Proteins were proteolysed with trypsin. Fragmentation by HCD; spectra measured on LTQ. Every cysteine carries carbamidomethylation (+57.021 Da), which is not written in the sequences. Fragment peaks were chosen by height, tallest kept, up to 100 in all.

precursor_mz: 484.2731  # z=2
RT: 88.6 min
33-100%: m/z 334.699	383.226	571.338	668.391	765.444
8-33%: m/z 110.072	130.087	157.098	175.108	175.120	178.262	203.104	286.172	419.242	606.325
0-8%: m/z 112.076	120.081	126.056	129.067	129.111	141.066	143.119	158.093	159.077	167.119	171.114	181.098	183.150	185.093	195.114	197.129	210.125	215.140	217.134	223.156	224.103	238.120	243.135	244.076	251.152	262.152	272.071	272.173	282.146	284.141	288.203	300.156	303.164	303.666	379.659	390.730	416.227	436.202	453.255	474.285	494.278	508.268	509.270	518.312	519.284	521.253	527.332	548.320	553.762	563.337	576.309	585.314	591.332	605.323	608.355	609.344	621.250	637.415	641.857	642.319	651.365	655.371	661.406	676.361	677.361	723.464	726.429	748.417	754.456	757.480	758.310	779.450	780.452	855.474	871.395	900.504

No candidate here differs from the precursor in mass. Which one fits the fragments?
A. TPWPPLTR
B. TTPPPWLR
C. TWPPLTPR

B
b and y ions matched to peaks: 1 for A, 11 for B and 2 for C.

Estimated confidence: very high, 99%
Ion assignments:
y1-NH3: 158.093
int. PP-CO: 167.119
a2: 175.108
y1: 175.120
b2-H2O: 185.093
int. PP: 195.114
b2: 203.104
b3-H2O: 282.146
int. PW: 284.141
y4++: 286.172
y2: 288.203
b3: 300.156
y5++: 334.699
y6++: 383.226
y3: 474.285
int. PPWL: 494.278
y4: 571.338
int. PPPWL: 591.332
y5-NH3: 651.365
y5: 668.391
y6-NH3: 748.417
y6: 765.444